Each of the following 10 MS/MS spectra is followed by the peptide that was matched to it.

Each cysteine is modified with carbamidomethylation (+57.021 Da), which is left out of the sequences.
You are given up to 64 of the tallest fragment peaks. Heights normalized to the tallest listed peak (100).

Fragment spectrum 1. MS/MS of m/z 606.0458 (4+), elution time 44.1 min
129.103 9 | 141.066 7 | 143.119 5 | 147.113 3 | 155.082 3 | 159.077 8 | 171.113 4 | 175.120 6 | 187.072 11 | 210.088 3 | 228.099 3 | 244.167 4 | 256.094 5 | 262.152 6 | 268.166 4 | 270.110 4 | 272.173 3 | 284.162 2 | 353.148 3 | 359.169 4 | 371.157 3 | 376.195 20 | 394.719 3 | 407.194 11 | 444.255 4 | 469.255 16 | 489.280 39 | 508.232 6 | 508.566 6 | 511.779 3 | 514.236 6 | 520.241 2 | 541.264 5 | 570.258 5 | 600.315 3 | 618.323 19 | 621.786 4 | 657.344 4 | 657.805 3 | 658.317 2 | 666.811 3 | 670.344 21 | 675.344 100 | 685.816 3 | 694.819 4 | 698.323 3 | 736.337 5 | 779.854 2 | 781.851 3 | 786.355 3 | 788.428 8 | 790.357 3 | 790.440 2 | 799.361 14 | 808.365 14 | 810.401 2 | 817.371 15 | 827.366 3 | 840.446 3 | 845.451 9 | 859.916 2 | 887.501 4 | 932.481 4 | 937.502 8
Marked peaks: y1 (175.12); y2 (262.15); y3 (376.20); y4 (489.28); y5 (618.32); y6 (675.34); y7 (788.43); y7++ (394.72); y8 (845.45); y9 (932.48); b2 (187.07); b8 (817.37); b14++ (694.82); y3-NH3 (359.17); y5-H2O (600.32); y6-NH3 (658.32); b3-H2O (270.11); b4-H2O (371.16); b8-H2O (799.36); b12-H2O++ (621.79); b14-H2O++ (685.82); b15-H2O++ (736.34); b16-H2O++ (779.85); b17-H2O++ (808.37); a2 (159.08); int. GL-CO (143.12); int. GL (171.11)
Suggested sequence: EGTTKGNEKEDAAGTSGLGELNSR, confident, 99%
Modified residues: none | Molecular formula: C96H161N31O42 | Calculated mass: 2420.1415 Da | Error: +5.2 ppm | Bond coverage: 12 of 23

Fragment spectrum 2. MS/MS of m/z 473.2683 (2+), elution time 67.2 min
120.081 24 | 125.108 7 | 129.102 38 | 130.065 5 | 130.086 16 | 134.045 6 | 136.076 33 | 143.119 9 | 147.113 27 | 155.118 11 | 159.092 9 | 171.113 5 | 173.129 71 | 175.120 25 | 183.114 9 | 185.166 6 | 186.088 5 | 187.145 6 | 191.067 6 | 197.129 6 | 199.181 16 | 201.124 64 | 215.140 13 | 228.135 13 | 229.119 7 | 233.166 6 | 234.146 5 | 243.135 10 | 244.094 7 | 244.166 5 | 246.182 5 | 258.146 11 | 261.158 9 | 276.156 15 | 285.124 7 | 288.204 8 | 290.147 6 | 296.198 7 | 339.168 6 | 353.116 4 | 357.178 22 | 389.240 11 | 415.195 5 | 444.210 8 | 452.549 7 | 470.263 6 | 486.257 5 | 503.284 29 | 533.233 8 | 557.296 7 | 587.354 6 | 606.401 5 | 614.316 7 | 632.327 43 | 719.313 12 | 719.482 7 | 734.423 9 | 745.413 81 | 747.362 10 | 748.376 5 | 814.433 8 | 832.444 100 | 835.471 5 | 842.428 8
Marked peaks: y1 (147.11); y2 (276.16); y3 (389.24); y4 (503.28); y5 (632.33); y6 (745.41); y7 (832.44); b2 (201.12); b5 (557.30); y1-H2O (129.10); y1-NH3 (130.09); y2-H2O (258.15); y4-NH3 (486.26); y5-H2O (614.32); y7-H2O (814.43); b2-H2O (183.11); b3-H2O (296.20); a2 (173.13); int. LE-CO (215.14); int. NL (228.14); int. LE (243.14); int. EN (244.09); int. LEN-H2O (339.17); int. LEN (357.18); int. SLEN (444.21); int. LENL (470.26)
Suggested sequence: LSLENLEK, confident, 99%
Modified residues: none | Molecular formula: C41H72N10O15 | Calculated mass: 944.5179 Da | Error: +4.4 ppm | Bond coverage: 7 of 7

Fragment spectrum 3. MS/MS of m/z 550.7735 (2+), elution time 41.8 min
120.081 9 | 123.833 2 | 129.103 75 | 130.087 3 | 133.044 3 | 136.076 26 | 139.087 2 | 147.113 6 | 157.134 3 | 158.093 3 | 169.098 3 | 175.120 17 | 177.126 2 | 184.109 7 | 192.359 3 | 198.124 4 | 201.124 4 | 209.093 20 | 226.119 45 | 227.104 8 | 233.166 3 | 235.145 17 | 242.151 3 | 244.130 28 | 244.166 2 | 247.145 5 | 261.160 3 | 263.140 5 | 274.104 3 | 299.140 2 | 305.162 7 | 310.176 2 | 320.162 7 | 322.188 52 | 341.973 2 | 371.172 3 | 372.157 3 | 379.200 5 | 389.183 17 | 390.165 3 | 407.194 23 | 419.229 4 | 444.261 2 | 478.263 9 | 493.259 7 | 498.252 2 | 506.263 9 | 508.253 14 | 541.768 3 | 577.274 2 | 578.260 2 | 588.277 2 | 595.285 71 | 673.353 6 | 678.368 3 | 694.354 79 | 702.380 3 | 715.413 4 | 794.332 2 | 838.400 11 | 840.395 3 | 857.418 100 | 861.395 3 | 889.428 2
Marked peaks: y1 (175.12); y2 (322.19); y4 (508.25); y5 (595.29); y6 (694.35); y7 (857.42); y8++ (493.26); b2 (244.13); b3 (407.19); b4 (506.26); y1-NH3 (158.09); y2-NH3 (305.16); y5-H2O (577.27); y5-NH3 (578.26); y7-NH3 (840.40); b2-H2O (226.12); b2-NH3 (227.10); b3-H2O (389.18); b3-NH3 (390.17); a3 (379.20); precursor-H2O++ (541.77); int. YV-CO (235.15); int. YV (263.14); int. SGE (274.10); imm F (120.08); imm Y (136.08)
Suggested sequence: DKYVSGEFR, confident, 99%
Modified residues: none | Molecular formula: C49H73N13O16 | Calculated mass: 1099.5298 Da | Error: +2.4 ppm | Bond coverage: 7 of 8

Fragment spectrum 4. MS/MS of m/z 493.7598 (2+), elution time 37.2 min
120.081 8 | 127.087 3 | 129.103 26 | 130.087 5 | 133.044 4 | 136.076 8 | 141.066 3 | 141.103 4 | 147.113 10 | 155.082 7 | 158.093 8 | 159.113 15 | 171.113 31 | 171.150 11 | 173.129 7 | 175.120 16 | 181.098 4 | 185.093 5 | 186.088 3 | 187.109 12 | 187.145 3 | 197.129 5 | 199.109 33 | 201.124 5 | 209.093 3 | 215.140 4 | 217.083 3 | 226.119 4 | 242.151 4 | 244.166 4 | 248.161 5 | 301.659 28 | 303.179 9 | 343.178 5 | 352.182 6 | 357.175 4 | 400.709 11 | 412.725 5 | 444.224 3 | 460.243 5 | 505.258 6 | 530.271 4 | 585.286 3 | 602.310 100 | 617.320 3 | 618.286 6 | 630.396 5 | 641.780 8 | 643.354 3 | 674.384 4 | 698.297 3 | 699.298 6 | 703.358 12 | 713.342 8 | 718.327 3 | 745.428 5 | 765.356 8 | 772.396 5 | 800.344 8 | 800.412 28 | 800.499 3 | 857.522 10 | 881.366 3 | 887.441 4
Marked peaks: y1 (175.12); y4 (505.26); y5 (602.31); y5++ (301.66); y6 (703.36); y6++ (352.18); y7 (800.41); y7++ (400.71); y8 (887.44); y8++ (444.22); b2 (187.11); y1-NH3 (158.09); y5-NH3 (585.29); y6-H2O++ (343.18); a2 (159.11); int. PG-CO (127.09); int. PG (155.08); int. PT-CO (171.11); int. PT-H2O (181.10); int. SP (185.09); int. PT (199.11); imm C(cam) (133.04)
Suggested sequence: VSPTPGCIR, confident, 99%
Modified residues: only the fixed ones | Molecular formula: C41H71N13O13S | Calculated mass: 985.5015 Da | Error: +3.6 ppm | Bond coverage: 6 of 8

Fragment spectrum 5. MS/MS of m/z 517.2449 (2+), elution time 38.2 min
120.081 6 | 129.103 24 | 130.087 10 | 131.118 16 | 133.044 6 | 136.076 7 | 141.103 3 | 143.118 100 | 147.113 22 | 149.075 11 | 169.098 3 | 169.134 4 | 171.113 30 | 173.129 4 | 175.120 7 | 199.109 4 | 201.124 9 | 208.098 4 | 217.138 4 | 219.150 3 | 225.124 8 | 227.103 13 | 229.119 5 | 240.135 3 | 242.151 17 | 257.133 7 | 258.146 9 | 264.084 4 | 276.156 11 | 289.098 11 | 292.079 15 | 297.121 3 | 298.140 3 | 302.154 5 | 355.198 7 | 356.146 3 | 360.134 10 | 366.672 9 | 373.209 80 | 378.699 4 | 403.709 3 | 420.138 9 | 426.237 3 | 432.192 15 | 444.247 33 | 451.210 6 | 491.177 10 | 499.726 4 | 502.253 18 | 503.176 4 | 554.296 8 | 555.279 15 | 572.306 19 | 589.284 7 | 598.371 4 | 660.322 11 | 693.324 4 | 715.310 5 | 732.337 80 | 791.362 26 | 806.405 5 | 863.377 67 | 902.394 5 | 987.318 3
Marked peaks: y1 (147.11); y2 (276.16); y3 (373.21); y4 (444.25); y5 (572.31); y6 (732.34); y6++ (366.67); y7 (863.38); y7++ (432.19); b2 (171.11); b3 (302.15); y1-H2O (129.10); y1-NH3 (130.09); y2-H2O (258.15); y3-H2O (355.20); y4-H2O (426.24); y5-H2O (554.30); y5-NH3 (555.28); y6-NH3 (715.31); a2 (143.12); int. AP-CO (141.10); int. AP (169.10); int. PE-CO (199.11); int. PE (227.10); int. MC-CO (264.08); int. CQ (289.10); int. MC (292.08); int. APE (298.14); int. CQA (360.13); int. MCQ (420.14); int. MCQA (491.18); imm C(cam) (133.04)
Suggested sequence: GLMCQAPEK, confident, 99%
Modified residues: only the fixed ones | Molecular formula: C42H72N12O14S2 | Calculated mass: 1032.4732 Da | Error: +1.9 ppm | Bond coverage: 7 of 8

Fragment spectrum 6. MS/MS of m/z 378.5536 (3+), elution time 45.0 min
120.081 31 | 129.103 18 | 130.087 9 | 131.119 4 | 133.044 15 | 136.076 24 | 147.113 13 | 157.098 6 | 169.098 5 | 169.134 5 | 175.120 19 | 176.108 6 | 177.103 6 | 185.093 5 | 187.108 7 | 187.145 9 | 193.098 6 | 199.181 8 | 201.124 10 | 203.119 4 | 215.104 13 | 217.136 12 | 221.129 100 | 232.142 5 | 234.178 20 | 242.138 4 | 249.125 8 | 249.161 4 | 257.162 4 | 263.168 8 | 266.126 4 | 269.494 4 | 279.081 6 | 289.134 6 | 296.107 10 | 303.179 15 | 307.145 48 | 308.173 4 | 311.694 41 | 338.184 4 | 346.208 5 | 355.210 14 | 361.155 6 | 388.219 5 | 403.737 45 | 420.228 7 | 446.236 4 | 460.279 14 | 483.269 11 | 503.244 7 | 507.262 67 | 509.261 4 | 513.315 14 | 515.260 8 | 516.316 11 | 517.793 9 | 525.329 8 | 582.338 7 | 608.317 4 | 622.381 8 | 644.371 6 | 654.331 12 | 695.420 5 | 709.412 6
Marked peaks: y1 (175.12); y4 (525.33); y4++ (263.17); y5 (622.38); y5++ (311.69); y6 (709.41); y6++ (355.21); y7++ (403.74); y7+++ (269.49); y8++ (460.28); y9++ (517.79); b2 (215.10); y5-NH3++ (303.18); y6-H2O++ (346.21); a2 (187.11)
Suggested sequence: VDIPSPPPRR, confident, 99%
Modified residues: none | Molecular formula: C50H84N16O14 | Calculated mass: 1132.6353 Da | Error: +3.2 ppm | Bond coverage: 7 of 9

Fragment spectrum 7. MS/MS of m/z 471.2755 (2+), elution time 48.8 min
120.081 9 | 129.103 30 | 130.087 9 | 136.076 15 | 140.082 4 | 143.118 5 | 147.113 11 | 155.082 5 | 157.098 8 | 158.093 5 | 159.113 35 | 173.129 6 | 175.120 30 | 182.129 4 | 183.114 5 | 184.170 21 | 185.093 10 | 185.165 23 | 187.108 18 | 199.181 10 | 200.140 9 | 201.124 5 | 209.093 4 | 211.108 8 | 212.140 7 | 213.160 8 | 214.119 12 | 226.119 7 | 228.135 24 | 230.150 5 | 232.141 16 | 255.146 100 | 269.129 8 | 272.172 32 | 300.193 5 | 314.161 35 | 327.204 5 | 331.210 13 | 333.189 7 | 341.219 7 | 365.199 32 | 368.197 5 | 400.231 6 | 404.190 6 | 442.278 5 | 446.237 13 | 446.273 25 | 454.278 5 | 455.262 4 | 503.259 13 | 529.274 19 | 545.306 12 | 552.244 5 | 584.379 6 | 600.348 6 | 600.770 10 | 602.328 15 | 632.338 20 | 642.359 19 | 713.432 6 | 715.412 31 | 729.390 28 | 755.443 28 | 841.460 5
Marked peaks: y1 (175.12); y2 (272.17); y3 (400.23); y4 (529.27); y5 (642.36); y6 (755.44); b2 (187.11); b3 (300.19); y1-NH3 (158.09); y2-NH3 (255.15); a2 (159.11)
Suggested sequence: SVLLEQPR, confident, 99%
Modified residues: none | Molecular formula: C41H72N12O13 | Calculated mass: 940.5342 Da | Error: +2.4 ppm | Bond coverage: 6 of 7

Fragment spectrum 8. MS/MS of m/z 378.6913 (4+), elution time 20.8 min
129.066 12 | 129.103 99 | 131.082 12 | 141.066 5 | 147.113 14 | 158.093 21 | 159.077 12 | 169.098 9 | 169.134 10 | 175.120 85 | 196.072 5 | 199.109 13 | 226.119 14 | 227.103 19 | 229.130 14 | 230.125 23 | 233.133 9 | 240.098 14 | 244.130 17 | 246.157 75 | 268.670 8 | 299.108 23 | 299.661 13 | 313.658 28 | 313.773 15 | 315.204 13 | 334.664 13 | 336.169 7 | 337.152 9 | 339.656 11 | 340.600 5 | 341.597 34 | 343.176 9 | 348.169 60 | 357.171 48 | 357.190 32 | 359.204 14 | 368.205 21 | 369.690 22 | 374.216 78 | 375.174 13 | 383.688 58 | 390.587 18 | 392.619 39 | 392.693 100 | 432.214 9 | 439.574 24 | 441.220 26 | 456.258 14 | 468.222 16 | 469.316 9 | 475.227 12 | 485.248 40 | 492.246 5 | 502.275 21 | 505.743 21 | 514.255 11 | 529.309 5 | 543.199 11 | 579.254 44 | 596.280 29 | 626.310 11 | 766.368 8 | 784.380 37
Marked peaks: y1 (175.12); y2 (246.16); y3 (374.22); y4 (502.28); b5 (626.31); b5++ (313.66); b6++ (357.17); b7 (784.38); b7++ (392.69); b8++ (441.22); b9++ (505.74); y1-NH3 (158.09); y2-NH3 (229.13); y3-NH3 (357.19); y4-NH3 (485.25); b6-H2O++ (348.17); b7-H2O (766.37); b7-H2O++ (383.69); b8-H2O++ (432.21); int. SA-CO (131.08); int. SA-H2O (141.07); int. SA (159.08); int. AP (169.10); int. PE-CO (199.11); int. PE (227.10)
Suggested sequence: KICSHSAPEQQAR, confident, 99%
Modified residues: only the fixed ones | Molecular formula: C61H102N22O21S | Calculated mass: 1510.7311 Da | Error: +3.3 ppm | Bond coverage: 8 of 12

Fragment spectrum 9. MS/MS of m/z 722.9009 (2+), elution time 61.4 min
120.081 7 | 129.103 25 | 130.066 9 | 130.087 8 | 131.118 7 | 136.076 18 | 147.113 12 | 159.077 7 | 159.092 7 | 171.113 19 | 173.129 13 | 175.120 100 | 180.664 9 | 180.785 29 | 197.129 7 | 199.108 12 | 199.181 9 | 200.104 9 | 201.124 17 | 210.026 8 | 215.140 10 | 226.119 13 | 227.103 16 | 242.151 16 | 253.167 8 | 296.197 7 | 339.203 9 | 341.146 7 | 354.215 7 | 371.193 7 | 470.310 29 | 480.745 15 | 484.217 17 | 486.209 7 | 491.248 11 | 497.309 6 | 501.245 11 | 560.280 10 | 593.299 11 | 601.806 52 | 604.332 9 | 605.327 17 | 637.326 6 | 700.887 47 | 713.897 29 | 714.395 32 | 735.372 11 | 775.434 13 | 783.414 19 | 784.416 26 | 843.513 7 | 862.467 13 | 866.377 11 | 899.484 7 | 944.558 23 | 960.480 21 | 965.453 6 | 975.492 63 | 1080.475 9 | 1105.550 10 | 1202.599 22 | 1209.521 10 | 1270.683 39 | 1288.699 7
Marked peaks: y1 (175.12); y4 (501.25); y8 (975.49); b2 (201.12); b4 (470.31); b7 (843.51); b8 (944.56); b11 (1270.68); y4-NH3 (484.22); b3-H2O (296.20); a2 (173.13); precursor-H2O++ (713.90); precursor-NH3++ (714.40); imm Y (136.08)
Suggested sequence: VTLRPYLTPNDR, probable, 90%
Modified residues: none | Molecular formula: C64H105N19O19 | Calculated mass: 1443.7834 Da | Error: +2.7 ppm | Bond coverage: 5 of 11

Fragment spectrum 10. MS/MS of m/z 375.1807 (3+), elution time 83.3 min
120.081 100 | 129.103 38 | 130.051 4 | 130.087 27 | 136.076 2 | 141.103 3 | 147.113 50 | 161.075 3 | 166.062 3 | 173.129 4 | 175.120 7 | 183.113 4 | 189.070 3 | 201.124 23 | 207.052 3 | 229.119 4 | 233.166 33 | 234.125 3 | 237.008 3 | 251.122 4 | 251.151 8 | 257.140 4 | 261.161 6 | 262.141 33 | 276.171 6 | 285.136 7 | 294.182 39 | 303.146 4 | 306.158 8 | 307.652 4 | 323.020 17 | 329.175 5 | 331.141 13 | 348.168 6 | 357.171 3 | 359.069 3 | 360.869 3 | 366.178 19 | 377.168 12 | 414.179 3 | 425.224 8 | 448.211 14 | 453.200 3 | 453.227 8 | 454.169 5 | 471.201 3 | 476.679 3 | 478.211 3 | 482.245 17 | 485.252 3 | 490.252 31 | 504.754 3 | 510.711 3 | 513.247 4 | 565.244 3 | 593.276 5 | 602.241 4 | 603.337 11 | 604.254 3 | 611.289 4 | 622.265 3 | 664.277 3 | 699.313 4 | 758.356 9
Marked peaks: y1 (147.11); y2 (294.18); y3 (425.22); y4 (482.25); y5 (611.29); y6 (758.36); y7++ (448.21); y8++ (504.75); b2 (229.12); b3 (366.18); b4 (513.25); b6 (699.31); y1-H2O (129.10); y1-NH3 (130.09); y2-H2O (276.17); y5-H2O (593.28); b3-H2O (348.17); a2 (201.12); a4 (485.25); int. GM-CO (161.08); int. GM (189.07); int. LH (251.15); int. HF-CO (257.14); int. HF (285.14); int. HFE (414.18); int. HFEG (471.20); imm F (120.08)
Suggested sequence: DLHFEGMFK, confident, 99%
Modified residues: none | Molecular formula: C52H74N12O14S | Calculated mass: 1122.5168 Da | Error: +3.1 ppm | Bond coverage: 8 of 8

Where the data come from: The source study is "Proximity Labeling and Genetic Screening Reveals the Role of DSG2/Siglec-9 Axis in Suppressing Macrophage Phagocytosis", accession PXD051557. The biological source of the sample is Homo sapiens. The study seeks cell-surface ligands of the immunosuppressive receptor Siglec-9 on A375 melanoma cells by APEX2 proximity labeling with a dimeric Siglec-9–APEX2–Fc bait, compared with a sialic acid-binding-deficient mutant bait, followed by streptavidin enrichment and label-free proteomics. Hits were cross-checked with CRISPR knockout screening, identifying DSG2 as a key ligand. Sample conditions: strain: A375 melanoma cell line; material: cells; extract: streptavidin enrichment of biotinylated proteins. Digestion protease: trypsin. Instrument used: Q Exactive. Fragmentation used: HCD.